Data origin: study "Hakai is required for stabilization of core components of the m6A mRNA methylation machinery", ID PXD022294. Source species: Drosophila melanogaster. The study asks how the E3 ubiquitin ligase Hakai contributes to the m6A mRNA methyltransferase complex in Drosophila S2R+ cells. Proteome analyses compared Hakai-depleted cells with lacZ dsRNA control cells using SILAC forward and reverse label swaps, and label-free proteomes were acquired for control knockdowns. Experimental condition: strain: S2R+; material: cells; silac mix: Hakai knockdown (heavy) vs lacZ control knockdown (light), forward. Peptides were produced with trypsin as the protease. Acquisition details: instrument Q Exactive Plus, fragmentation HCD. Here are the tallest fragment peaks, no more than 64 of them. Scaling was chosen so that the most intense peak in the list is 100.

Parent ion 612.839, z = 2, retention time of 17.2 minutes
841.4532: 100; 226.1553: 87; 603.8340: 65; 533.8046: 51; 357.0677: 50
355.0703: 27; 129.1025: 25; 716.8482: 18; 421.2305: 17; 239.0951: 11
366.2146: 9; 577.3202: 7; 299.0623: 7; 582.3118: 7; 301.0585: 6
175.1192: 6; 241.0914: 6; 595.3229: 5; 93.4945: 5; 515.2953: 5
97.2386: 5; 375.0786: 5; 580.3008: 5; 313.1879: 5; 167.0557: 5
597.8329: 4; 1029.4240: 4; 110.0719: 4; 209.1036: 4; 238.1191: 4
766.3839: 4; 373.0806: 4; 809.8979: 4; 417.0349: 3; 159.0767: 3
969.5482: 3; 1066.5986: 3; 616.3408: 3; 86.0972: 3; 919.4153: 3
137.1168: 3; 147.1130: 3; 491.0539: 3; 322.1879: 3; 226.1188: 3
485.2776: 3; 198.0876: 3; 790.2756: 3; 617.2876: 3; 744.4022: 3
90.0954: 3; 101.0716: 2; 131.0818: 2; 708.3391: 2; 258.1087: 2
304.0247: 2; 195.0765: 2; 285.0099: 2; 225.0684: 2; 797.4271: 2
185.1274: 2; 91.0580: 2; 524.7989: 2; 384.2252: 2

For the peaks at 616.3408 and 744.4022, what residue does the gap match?
With a residue mass of 128.0586, glutamine (Q) matches the gap of 128.0614.

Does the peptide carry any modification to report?
The answer is no.

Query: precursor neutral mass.
1223.663 Da. Working: subtract the proton mass 1.00728 from the m/z, then multiply by 2.

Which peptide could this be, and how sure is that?
1) ASPKPQTPTAAR [0.99]

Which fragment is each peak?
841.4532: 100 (y8); 226.1553: 87 (internal PK); 603.8340: 65 (p-H2O++); 533.8046: 51 (y10++); 357.0677: 50 (?)
355.0703: 27 (?); 129.1025: 25 (?); 716.8482: 18 (?); 421.2305: 17 (y8++); 239.0951: 11 (?)
366.2146: 9 (b4-H2O); 577.3202: 7 (y11++); 299.0623: 7 (?); 582.3118: 7 (?); 301.0585: 6 (?)
175.1192: 6 (y1); 241.0914: 6 (?); 595.3229: 5 (?); 93.4945: 5 (?); 515.2953: 5 (y5)
97.2386: 5 (?); 375.0786: 5 (?); 580.3008: 5 (?); 313.1879: 5 (internal SPK); 167.0557: 5 (?)
597.8329: 4 (?); 1029.4240: 4 (?); 110.0719: 4 (?); 209.1036: 4 (?); 238.1191: 4 (b3-H2O)
766.3839: 4 (?); 373.0806: 4 (?); 809.8979: 4 (?); 417.0349: 3 (?); 159.0767: 3 (b2)
969.5482: 3 (y9); 1066.5986: 3 (y10); 616.3408: 3 (y6); 86.0972: 3 (?); 919.4153: 3 (?)
137.1168: 3 (?); 147.1130: 3 (?); 491.0539: 3 (?); 322.1879: 3 (?); 226.1188: 3 (internal PQ)
485.2776: 3 (y9++); 198.0876: 3 (?); 790.2756: 3 (?); 617.2876: 3 (?); 744.4022: 3 (y7)
90.0954: 3 (?); 101.0716: 2 (Imm-Q); 131.0818: 2 (a2); 708.3391: 2 (?); 258.1087: 2 (?)
304.0247: 2 (?); 195.0765: 2 (?); 285.0099: 2 (?); 225.0684: 2 (?); 797.4271: 2 (?)
185.1274: 2 (?); 91.0580: 2 (?); 524.7989: 2 (y10-H2O++); 384.2252: 2 (b4)

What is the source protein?
Nucleosomal histone kinase 1 (ball, Q7KRY6), residues 461 to 472.

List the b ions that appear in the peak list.
b2 and b4.

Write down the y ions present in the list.
y1, y5, y6, y7, y8, y9, y10 and y11.